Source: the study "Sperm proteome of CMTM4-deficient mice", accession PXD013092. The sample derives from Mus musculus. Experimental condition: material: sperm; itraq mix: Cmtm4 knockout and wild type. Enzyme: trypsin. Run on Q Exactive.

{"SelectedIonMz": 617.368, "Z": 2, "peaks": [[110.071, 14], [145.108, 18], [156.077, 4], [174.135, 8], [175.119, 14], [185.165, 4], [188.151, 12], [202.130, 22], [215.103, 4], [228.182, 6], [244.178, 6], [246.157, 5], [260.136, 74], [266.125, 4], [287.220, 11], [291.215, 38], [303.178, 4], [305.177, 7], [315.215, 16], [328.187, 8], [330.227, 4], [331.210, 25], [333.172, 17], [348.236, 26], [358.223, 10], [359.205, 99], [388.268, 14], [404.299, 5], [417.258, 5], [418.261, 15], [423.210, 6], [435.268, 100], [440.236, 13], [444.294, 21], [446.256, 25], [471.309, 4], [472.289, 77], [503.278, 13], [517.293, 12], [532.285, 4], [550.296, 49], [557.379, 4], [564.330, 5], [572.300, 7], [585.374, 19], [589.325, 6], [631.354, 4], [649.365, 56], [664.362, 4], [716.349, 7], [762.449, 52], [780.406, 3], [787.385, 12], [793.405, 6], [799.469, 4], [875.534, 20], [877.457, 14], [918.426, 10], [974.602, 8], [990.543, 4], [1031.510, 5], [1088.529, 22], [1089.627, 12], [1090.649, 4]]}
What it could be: {"[iTRAQ4plex]-DVIIVDSGK[iTRAQ4plex]": "99%"}
Molecular formula: C49[13C]6H96N12[15N]2O17
Share of listed intensity explained: 65%
Backbone bonds with an ion: 8 of 8
From protein: Peptidyl-prolyl cis-trans isomerase B (Ppib, P24369)
Order not fixed by the main ion series: none
Annotated peaks:
tag ion: 145.11
int VD: 215.10
b1: 260.14
y1: 291.22
int IVD: 328.19
y2-18: 330.23
a2: 331.21
y2: 348.24
b2: 359.21
y3-18: 417.26
y3: 435.27
a3: 444.29
b3: 472.29
y4-18: 532.29
y4: 550.30
a4: 557.38
b4: 585.37
y5-18: 631.35
y5: 649.37
y6: 762.45
b6: 799.47
y7: 875.53
y8: 974.60